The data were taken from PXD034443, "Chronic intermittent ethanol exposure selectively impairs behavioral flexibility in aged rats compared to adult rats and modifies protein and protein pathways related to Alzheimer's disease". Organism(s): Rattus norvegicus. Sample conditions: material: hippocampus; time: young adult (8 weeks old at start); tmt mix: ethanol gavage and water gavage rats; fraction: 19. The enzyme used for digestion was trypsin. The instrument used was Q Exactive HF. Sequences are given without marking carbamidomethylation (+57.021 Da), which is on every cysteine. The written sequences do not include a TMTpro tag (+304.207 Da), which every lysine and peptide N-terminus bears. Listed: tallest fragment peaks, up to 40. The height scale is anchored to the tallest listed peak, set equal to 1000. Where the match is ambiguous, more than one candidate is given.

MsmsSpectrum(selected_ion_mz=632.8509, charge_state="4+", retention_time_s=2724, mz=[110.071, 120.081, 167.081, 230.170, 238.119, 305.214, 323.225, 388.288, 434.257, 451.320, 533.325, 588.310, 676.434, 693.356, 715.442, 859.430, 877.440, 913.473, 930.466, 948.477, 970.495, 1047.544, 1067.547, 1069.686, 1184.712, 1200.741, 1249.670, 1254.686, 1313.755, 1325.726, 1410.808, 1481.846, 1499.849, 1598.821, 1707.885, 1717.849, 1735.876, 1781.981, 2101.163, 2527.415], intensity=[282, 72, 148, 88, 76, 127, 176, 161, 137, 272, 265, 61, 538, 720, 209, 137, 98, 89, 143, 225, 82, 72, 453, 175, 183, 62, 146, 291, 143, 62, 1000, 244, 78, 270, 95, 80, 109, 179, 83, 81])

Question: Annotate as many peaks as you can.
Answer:
451.320,y1 +K
1069.686,y4 +GEK
1184.712,y5 +D
1313.755,y6 +E
1410.808,y7 +P
1481.846,y8 +A
434.257,b1 +E
533.325,b2 +V
693.356,b3 +C
877.440,b5 +PS
948.477,b6 +A
1047.544,b7 +V
859.430,b5-18
930.466,b6-18
305.214,cleaved tag

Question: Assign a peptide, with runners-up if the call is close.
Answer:
* EVCPSAVAPEDGEKK - 99%

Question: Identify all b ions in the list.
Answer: b1, b2, b3, b5, b6 and b7.

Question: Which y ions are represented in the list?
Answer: y1, y4, y5, y6, y7 and y8.

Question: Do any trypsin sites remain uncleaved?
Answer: Missed sites: 1, after K14.